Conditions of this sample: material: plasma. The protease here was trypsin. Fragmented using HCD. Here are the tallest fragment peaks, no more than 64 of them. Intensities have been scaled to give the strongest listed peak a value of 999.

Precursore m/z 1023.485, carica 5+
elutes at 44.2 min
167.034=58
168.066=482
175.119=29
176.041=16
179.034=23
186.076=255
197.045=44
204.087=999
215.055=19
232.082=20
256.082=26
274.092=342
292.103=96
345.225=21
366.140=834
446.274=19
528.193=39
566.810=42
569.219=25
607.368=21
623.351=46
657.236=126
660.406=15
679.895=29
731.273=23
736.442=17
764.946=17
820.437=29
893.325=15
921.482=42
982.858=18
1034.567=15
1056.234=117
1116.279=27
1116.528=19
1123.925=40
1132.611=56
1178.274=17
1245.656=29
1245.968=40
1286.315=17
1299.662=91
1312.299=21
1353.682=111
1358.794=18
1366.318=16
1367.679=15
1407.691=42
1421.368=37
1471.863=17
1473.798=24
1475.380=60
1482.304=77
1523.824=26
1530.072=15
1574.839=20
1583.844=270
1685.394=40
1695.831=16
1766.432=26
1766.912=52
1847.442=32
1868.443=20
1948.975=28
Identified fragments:
175.12  y1
345.23  y3
446.27  y4
660.41  y6
820.44  y7
921.48  y8
1034.57  y9
607.37  b5
1132.61  b10
566.81  b10++
623.35  b11++
679.90  b12++
1471.86  b13
736.44  b13++
764.95  b14++
168.07  oxonium HexNAc-2H2O
186.08  oxonium HexNAc-H2O
204.09  oxonium HexNAc
366.14  oxonium HexHexNAc
528.19  oxonium Hex2HexNAc
1056.23  Y1+++
1123.93  Y2+++
1482.30  Y0++
1583.84  Y1++
1685.39  Y2++
1847.44  Y4++
Interpretation: LSLHRPALEDLLLGSEANLTC[Carbamidomethyl]TLTGLR carrying about 2150 Da of N-glycan of unsettled composition (high)